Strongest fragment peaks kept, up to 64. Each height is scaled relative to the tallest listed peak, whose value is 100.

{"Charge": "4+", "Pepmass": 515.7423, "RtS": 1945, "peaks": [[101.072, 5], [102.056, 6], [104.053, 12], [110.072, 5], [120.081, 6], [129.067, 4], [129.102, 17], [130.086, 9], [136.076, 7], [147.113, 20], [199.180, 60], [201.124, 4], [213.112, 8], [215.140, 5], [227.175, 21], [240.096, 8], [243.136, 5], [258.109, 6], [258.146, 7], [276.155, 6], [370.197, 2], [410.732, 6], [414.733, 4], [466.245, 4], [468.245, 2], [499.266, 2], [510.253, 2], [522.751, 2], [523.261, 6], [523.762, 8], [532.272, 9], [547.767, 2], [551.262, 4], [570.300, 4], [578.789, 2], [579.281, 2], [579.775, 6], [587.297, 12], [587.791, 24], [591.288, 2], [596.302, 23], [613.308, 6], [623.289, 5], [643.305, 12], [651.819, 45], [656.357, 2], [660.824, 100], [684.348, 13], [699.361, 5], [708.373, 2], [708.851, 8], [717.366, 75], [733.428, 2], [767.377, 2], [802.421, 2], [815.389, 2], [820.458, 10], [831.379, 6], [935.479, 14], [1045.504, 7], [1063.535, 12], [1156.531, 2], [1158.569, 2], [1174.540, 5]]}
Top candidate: AFTHGVAMSGGGGVNM[Oxidation]ASHQK [firm, 99%]
Modified residues: oxidation on M16
Explained intensity: 20%
Bond coverage: 10 of 20
Protein: Gamma-adducin (Add3, Q9QYB5)
Position in protein: 343-363
Organism: Mus musculus
Measured neutral mass: 2058.940 Da
Order not shown by the fragments: A1-V6, G12-V14, N15-M16, S18-Q20
Assigned peaks: 147.11 [y1+], 129.10 [y1-H2O+], 684.35 [b7+], 104.05 [immonium M], 130.09 [y1-NH3+], 258.15 [y2-NH3+], 831.38 [y7+], 579.78 [y12++], 120.08 [immonium F], 613.31 [b6+], 623.29 [y13++], 110.07 [immonium H], 101.07 [immonium Q], 570.30 [y5+], 551.26 [y11++], 815.39 [b8+], 499.27 [y4+], 656.36 [a7+], 591.29 [y13-CH4SO++], 522.75 [y10++], 767.38 [y7-CH4SO+]

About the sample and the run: The sample material stems from Mus musculus. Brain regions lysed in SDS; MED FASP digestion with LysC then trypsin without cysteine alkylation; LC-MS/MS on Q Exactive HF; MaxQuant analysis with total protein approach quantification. Sample conditions: strain: C57BL/10J; extract: SDS lysate, MED FASP LysC and trypsin digest. Cleaved with trypsin. Tandem mass spectra were obtained on Q Exactive HF by means of HCD fragmentation.